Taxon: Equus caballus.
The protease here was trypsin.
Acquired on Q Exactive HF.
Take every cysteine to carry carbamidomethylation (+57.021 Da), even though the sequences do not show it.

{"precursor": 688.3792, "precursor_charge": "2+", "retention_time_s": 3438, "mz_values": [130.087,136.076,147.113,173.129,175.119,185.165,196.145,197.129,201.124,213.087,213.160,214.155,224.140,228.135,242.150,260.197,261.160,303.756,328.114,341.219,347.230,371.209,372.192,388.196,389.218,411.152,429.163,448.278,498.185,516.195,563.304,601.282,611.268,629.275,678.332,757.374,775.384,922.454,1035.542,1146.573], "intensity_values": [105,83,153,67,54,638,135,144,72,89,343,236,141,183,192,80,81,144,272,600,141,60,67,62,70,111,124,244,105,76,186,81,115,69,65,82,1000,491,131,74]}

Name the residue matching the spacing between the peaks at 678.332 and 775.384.
It works out to 97.052, which fits proline (P) (residue mass 97.053).

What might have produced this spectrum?
LVQLFPDDTSLK [0.99]

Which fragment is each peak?
y1 147.113; y2 260.197; y3 347.230; y4 448.278; y5 563.304; y6 678.332; y7 775.384; y7(2+) 388.196; y8 922.454; y9 1035.542; b2 213.160; b3 341.219; y1-17 130.087; y7-18 757.374; y10-17 1146.573; a2 185.165; SL-28 internal 173.129; SL internal 201.124; PD internal 213.087; QL-28 internal 214.155; VQ internal 228.135; QL internal 242.150; LF internal 261.160; PDD internal 328.114; QLF internal 389.218; PDDT internal 429.163; PDDTS internal 516.195; PDDTSL internal 629.275

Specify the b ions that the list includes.
b2 and b3.

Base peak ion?
The peak at m/z 775.384 belongs to y7, i.e. the last 7 residues (PDDTSLK), charge 1+.

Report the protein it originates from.
Aspartyl/asparaginyl beta-hydroxylase (ASPH, A0A3Q2LSJ6), residues 452 to 463.

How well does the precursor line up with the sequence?
Calc. m/z 688.3770, error +3.2 ppm.